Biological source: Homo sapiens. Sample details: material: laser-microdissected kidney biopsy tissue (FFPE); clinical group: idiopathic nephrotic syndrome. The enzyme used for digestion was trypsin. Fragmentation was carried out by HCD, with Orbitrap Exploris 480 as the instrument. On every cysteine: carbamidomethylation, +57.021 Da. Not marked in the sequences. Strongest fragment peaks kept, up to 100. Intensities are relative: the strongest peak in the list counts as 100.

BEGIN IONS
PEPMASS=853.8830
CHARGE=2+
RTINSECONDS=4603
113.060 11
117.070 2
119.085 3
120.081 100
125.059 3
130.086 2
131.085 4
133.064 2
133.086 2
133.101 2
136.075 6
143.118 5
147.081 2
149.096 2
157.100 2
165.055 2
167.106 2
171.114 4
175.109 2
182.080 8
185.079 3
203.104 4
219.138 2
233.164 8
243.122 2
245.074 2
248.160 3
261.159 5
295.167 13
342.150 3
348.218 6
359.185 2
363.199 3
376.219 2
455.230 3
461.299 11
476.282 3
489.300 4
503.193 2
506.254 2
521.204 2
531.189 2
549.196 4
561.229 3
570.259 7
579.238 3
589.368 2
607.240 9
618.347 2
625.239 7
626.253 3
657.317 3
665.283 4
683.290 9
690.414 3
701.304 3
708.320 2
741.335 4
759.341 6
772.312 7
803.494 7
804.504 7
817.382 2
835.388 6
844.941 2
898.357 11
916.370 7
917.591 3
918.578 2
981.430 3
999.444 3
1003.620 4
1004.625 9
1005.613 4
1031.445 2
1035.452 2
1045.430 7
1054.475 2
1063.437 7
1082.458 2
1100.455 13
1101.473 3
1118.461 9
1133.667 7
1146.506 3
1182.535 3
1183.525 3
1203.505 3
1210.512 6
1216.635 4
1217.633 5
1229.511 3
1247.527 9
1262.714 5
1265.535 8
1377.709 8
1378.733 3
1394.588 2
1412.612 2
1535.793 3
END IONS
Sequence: TTPPM[Oxidation]LDSDGSFFLY (prob. 55%); or TTP[Oxidation]PMLDSDGSFFLY (prob. 25%); or TTPP[Oxidation]MLDSDGSFFLY (prob. 20%)
Too few site-determining ions to place the modification firmly.
Fragment ions, taking the likeliest candidate: 182.080 = y1 +Y; 295.167 = y2 +L; 203.104 = b2 +TT; 657.317 = b6; 1031.445 = b10; 1118.461 = b11 +S; 1265.535 = b12 +F; 1412.612 = b13 +F; 1054.475 = b11-CH4SO; 1100.455 = b11-H2O; 1247.527 = b12-H2O; 1394.588 = b13-H2O; 175.109 = a2; 342.150 = PPM[Oxidation] internal; 455.230 = PPM[Oxidation]L internal; 570.259 = PPM[Oxidation]LD internal; 120.081 = imm. F; 136.075 = imm. Y